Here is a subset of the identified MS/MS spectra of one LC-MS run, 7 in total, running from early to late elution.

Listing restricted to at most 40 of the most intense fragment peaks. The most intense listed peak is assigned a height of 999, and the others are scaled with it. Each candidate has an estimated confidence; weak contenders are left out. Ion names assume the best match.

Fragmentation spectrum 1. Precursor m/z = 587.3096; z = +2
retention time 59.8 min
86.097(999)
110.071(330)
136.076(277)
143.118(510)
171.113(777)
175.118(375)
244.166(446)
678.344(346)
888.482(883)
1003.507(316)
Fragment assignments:
y2	244.166
y6	678.344
y8	888.482
y9	1003.507
b2	171.113
a2	143.118
Imm-L/I	86.097
Candidate peptides:
1. VADPISEAFPK	90%

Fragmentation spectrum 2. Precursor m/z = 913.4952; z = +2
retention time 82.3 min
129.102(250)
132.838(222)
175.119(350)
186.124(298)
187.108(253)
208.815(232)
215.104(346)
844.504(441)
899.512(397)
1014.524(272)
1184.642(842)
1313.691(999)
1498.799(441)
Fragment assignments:
y1	175.119
y7	899.512
y8	1014.524
y10	1184.642
y11	1313.691
y13	1498.799
b2	215.104
a2	187.108
internal GK	186.124
Candidate peptides:
1. DVIGKEGLDHVFEVLR	90%

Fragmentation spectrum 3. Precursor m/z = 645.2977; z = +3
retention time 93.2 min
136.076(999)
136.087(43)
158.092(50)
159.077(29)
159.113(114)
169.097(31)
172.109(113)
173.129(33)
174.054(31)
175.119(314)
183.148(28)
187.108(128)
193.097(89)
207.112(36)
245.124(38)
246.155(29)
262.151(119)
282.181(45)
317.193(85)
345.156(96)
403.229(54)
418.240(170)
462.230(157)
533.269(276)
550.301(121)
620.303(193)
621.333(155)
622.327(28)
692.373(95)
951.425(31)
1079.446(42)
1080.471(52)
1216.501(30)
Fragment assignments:
y1	175.119
y3	403.229
y4	550.301
y5	621.333
y6	692.373
b8	1079.446
y1-NH3	158.092
y4-NH3	533.269
Imm-Y	136.076
Candidate peptides:
1. FLEHYMEEYAAFVER	90%

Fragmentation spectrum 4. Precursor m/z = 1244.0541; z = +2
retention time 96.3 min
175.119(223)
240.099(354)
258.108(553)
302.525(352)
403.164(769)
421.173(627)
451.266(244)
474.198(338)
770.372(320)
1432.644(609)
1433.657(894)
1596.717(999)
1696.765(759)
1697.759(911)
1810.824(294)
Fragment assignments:
y1	175.119
y3	451.266
y6	770.372
y12	1432.644
y14	1696.765
b2	258.108
b3	421.173
b2-H2O	240.099
b3-H2O	403.164
b4-H2O	474.198
y12 M+1	1433.657
y14 M+1	1697.759
Candidate peptides:
1. EQYAADITYGTNNEFGFDYLR	90%

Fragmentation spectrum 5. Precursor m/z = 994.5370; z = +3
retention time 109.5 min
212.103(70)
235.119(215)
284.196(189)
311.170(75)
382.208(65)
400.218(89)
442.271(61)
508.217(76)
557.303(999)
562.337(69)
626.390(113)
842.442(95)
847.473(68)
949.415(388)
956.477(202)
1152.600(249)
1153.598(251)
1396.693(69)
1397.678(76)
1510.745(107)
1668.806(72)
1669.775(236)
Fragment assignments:
y5	557.303
y8	842.442
y9	956.477
y11	1152.600
y13	1396.693
b3	284.196
b5	442.271
b7	626.390
internal PH	235.119
internal PVN	311.170
internal PHTLI	562.337
y11 M+1	1153.598
Candidate peptides:
1. LGIASALLGDPHTLILDEPVNGLDPEGVR	90%

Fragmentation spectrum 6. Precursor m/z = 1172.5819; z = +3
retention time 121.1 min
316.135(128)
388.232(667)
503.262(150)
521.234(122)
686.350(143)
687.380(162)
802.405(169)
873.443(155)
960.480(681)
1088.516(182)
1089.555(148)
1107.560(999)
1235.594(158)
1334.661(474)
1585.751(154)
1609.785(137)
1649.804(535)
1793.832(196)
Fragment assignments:
y4	388.232
y5	503.262
y7	687.380
y8	802.405
y9	873.443
y10	960.480
y11	1107.560
y16	1649.804
y18	1793.832
b4	521.234
b9	1088.516
b10	1235.594
b11	1334.661
b14	1609.785
internal PAM[Oxidation]	316.135
internal PENVFV	686.350
Candidate peptides:
1. DLYEKPENVFVAGFIGSPAM[Oxidation]NLFSADLADGGVR	90%

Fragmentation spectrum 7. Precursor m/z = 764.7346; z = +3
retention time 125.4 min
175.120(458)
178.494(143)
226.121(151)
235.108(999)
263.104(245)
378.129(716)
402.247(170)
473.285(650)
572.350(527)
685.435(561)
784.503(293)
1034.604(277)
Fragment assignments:
y1	175.120
y3	402.247
y4	473.285
y5	572.350
y6	685.435
y7	784.503
y9	1034.604
b2	263.104
b3	378.129
a2	235.108
internal APG	226.121
Candidate peptides:
1. DFDAPGALAETGISYVLVAQVR	90%

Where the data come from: Organism(s): Microbacterium sp. The digest was prepared with trypsin. Spectrometer: Q Exactive HF.